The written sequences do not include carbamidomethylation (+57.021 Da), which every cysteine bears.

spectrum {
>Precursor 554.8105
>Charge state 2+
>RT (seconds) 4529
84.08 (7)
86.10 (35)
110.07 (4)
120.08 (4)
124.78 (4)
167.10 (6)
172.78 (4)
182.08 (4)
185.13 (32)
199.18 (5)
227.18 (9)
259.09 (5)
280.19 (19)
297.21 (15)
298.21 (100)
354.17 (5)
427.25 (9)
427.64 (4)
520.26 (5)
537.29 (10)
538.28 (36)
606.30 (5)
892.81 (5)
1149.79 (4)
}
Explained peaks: -
Likeliest peptide: unknown

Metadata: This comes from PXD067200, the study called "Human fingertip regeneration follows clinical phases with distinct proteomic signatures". In terms of species, the sample is from Homo sapiens. Sample details: material: wound fluid; clinical group: fingertip amputation wound; treatment: silicone finger cap. Digested with trypsin. The spectra were recorded on Q Exactive HF.